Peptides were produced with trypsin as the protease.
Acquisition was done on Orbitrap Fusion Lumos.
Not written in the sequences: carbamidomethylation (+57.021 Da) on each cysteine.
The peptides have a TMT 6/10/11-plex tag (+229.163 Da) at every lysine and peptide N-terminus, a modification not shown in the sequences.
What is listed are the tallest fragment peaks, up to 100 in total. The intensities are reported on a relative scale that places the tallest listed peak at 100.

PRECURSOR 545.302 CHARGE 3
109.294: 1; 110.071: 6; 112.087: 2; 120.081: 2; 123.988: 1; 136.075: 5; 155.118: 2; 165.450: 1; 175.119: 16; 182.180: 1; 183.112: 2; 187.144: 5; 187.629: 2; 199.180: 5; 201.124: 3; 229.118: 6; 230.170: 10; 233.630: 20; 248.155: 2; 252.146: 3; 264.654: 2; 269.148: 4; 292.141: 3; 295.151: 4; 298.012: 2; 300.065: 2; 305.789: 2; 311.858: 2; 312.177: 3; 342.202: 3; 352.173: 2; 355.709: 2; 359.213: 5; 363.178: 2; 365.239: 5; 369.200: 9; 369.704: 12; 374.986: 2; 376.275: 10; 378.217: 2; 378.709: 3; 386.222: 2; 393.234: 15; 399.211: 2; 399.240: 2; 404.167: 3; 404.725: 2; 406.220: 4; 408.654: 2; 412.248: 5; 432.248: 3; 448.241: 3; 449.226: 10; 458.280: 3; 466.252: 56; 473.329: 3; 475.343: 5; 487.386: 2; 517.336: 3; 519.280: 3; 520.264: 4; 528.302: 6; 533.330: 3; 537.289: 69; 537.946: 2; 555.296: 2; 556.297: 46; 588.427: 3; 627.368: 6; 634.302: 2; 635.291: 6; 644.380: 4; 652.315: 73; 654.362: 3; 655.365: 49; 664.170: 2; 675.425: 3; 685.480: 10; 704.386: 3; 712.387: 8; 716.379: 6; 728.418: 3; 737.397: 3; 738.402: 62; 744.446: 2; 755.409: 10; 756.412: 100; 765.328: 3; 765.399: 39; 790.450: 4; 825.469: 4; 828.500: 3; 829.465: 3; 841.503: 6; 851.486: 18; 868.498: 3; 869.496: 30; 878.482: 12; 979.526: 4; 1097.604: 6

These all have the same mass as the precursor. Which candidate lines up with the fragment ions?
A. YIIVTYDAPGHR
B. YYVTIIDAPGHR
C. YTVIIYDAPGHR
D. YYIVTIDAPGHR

Candidate B.

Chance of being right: 99%
Fragment ions: imm(H) 110.07; imm(R-17) 112.09; imm(Y) 136.08; y1 175.12; VT-18 internal 183.11; VT internal 201.12; ID internal 229.12; tag ion 230.17; y4^2+ 233.63; y5^2+ 269.15; PGH internal 292.14; y2-17 295.15; y2 312.18; IID internal 342.20; y3-17 352.17; APGH internal 363.18; a1 365.24; y3 369.20; b1 393.23; y4-18 448.24; y4-17 449.23; y4 466.25; y5-17 520.26; a2 528.30; y5 537.29; b2 556.30; a3 627.37; y6-18 634.30; y6-17 635.29; y6 652.32; b3 655.37; a4 728.42; b4-18 738.40; b4 756.41; y7 765.40; a5 841.50; b5-18 851.49; b5 869.50; y8 878.48; y9 979.53; b7 1097.60